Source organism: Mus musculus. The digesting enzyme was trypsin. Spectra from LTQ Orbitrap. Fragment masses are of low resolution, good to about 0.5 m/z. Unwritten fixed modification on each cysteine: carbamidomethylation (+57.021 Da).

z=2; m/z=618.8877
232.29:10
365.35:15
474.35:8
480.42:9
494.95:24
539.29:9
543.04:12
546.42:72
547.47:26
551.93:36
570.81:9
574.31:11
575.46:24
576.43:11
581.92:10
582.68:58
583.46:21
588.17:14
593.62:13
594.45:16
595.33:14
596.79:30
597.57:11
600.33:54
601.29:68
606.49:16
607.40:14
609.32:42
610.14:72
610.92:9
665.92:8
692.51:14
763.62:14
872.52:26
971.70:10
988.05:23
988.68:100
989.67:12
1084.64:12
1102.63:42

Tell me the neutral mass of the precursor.
The calculation (m/z − 1.00728) × 2 returns 1235.761 Da.

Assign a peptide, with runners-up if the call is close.
K(+6.02)NPQAVLDVLK(+6.02)
Estimated probability: 0.99

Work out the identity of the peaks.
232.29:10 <b_2-NH3>
365.35:15 <y_3>
474.35:8 <b_4>
480.42:9 <y_4>
494.95:24 <y_9²⁺>
539.29:9 <?>
543.04:12 <b_10²⁺ or y_10-H2O²⁺>
546.42:72 <?>
547.47:26 <?>
551.93:36 <y_10²⁺>
570.81:9 <?>
574.31:11 <?>
575.46:24 <y_5-H2O>
576.43:11 <?>
581.92:10 <?>
582.68:58 <?>
583.46:21 <?>
588.17:14 <?>
593.62:13 <?>
594.45:16 <?>
595.33:14 <?>
596.79:30 <?>
597.57:11 <?>
600.33:54 <?>
601.29:68 <?>
606.49:16 <?>
607.40:14 <?>
609.32:42 <?>
610.14:72 <prec-H2O²⁺>
610.92:9 <?>
665.92:8 <?>
692.51:14 <y_6>
763.62:14 <y_7>
872.52:26 <b_8>
971.70:10 <b_9>
988.05:23 <?>
988.68:100 <y_9>
989.67:12 <y_9+i>
1084.64:12 <b_10>
1102.63:42 <y_10>

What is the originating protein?
Serine/threonine-protein kinase PAK 2 (Pak2, Q8CIN4), residues 118 to 128; it is shared, with other genes numbering 1.

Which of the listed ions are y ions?
y3, y4, y6, y7, y9 and y10.